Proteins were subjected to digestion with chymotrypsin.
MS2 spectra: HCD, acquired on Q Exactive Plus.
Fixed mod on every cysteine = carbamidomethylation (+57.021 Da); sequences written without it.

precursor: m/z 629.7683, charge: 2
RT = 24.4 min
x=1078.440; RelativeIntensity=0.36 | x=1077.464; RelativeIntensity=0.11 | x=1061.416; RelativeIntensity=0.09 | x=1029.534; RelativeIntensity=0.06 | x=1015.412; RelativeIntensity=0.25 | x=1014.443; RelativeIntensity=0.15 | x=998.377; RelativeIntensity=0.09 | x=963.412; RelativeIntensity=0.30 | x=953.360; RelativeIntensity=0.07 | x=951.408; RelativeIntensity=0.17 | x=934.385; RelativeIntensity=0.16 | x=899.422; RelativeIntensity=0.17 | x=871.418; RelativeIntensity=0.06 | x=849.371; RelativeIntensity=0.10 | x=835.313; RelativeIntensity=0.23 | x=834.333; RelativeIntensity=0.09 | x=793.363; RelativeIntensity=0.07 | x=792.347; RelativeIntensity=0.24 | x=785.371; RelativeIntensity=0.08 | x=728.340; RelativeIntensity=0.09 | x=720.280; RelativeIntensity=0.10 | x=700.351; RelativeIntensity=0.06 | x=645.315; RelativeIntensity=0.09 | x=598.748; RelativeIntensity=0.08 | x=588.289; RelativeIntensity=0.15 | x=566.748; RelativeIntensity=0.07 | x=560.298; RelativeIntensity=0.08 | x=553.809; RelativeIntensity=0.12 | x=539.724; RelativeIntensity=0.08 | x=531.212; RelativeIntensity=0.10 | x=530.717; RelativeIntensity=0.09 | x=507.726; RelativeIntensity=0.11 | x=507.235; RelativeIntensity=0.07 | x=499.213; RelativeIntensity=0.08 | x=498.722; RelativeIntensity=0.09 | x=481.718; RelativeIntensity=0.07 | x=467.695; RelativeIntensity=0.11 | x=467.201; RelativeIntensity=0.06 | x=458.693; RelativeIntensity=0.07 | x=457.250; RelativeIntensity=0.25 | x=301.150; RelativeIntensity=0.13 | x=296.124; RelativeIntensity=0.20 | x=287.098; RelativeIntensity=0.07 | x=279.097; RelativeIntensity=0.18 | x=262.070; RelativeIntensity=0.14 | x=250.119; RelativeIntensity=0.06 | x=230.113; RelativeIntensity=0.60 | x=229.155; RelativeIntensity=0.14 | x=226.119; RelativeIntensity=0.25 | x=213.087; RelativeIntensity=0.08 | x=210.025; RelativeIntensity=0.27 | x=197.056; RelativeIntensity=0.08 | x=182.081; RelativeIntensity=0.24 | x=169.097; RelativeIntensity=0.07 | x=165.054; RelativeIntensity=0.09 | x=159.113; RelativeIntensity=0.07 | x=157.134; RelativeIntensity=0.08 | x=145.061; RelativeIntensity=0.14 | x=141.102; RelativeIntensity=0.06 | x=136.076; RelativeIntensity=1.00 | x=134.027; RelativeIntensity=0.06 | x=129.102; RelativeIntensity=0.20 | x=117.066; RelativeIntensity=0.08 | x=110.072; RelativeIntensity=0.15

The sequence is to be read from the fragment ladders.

Converting the precursor at m/z 629.7683 (2+) to neutral mass gives 1257.522 Da.

With water plus a proton (19.018) as the starting point, the y ladder from the C-terminus reads:
y1 182.081: +163.063 = Y
y2 296.124: +114.043 = N
y? 1015.412: +719.288 = unidentified residues
The whole peptide (MH+) lies 243.12 above the last y ion, matching a mass that would fit D + K, or G + W, or R + S

b-ion ladder, read starting at the N-terminus, from a single proton (1.007):
b2 145.061: +144.054 = a mass that would fit G + S
b? 301.150: +156.089 = a mass that would fit R, or G + V
b? 457.250: +156.100 = R
b? 588.289: +131.039 = M
b? 645.315: +57.026 = G
b? 792.347: +147.032 = M(+15.99)
b? 849.371: +57.024 = G
b? 963.412: +114.041 = N
b? 1077.464: +114.052 = N
Last b ion to whole peptide (MH+, less water): 163.05 = Y

Joining the ladders at b 145.061 and y 1015.412: 99.06 = V
Joining the ladders at b 301.150 and y 1015.412: 57.03 = G

So far the sequence reads <144.054>VGRMGM[+15.9949]GNNY, with masses in place of the unread parts.

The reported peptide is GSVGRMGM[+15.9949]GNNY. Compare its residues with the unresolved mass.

GS accounts for the 144.054 gap (calc. 144.053).
Whole peptide: calculated 1257.523 Da, measured 1257.522.

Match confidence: 98%
Peak identities: 117.066 a2 | 136.076 Y immonium | 145.061 b2 | 182.081 y1 | 226.119 b3-H2O | 279.097 y2-NH3 | 296.124 y2 | 301.150 b4 | 457.250 b5 | 530.717 b11-NH3++ | 560.298 a6 | 588.289 b6 | 645.315 b7 | 785.371 b9-CH4SO | 792.347 b8 | 849.371 b9 | 951.408 y9-CH4SO | 963.412 b10 | 998.377 y9-NH3 | 1015.412 y9 | 1077.464 b11